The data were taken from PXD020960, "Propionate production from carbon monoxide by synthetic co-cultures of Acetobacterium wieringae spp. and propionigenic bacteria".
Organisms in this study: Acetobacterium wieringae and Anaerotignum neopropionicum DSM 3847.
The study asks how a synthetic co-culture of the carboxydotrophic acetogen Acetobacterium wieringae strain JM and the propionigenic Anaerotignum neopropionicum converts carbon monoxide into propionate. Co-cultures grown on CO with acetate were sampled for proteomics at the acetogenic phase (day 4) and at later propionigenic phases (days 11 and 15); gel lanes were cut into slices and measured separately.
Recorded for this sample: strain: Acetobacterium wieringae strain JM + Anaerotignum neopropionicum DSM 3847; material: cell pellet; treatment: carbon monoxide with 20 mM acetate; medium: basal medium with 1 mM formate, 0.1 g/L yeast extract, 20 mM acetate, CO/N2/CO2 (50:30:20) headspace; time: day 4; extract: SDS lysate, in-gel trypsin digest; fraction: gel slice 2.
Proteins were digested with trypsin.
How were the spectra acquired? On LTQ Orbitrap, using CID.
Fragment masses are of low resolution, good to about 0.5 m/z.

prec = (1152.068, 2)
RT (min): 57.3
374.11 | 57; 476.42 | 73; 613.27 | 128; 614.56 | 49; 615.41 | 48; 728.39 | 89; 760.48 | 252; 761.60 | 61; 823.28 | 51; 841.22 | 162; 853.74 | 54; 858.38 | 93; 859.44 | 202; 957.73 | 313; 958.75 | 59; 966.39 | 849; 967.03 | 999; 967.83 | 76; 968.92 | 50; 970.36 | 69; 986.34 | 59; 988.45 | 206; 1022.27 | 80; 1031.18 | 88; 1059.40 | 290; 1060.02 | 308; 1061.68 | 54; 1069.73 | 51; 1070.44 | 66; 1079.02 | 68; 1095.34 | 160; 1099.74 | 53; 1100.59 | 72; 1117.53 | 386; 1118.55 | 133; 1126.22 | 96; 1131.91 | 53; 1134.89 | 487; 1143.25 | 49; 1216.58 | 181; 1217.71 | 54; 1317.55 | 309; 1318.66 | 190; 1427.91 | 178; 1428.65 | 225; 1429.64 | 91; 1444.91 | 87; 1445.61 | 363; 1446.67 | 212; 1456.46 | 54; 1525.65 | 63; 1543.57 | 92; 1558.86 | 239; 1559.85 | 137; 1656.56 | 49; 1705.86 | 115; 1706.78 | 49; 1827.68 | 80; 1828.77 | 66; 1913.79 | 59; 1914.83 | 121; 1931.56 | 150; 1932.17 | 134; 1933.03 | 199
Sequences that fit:
1) NAGEPEFIQTVEEVFHSIEK - 0.99
Modifications: none
Monoisotopic mass: 2302.1117 Da
Backbone bonds with an ion: 17 of 19
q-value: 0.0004
Protein's organism: Anaerotignum neopropionicum
Measured neutral mass: 2302.121 Da
Order not fixed by the main ion series: P5-E6, I18-E19
Peak annotations:
- 476.42: y4
- 613.27: y5
- 760.48: y6
- 859.44: y7
- 988.45: y8
- 1117.53: y9
- 1216.58: y10
- 1317.55: y11
- 1445.61: y12
- 1558.86: y13
- 1705.86: y14
- 853.74: y14(2+)
- 1932.17: y16
- 966.39: y16(2+)
- 1031.18: y17(2+)
- 1060.02: y18(2+)
- 1095.34: y19(2+)
- 858.38: b8
- 986.34: b9
- 1543.57: b14
- 1827.68: b16
- 1914.83: b17
- 1079.02: b19(2+)
- 970.36: y8-18
- 1100.59: y9-17
- 1428.65: y12-17
- 1913.79: y16-18
- 1022.27: y17-18(2+)
- 728.39: b7-17
- 841.22: b8-17
- 1070.44: b10-17
- 1525.65: b14-18
- 957.73: y16-18(2+) or b17(2+)
- 1143.25: precursor-18(2+)
- 761.60: y6+i
- 1118.55: y9+i
- 1217.71: y10+i
- 1318.66: y11+i
- 1429.64: y12-17+i
- 1446.67: y12+i
- 1559.85: y13+i
- 1706.78: y14+i
- 1828.77: b16+i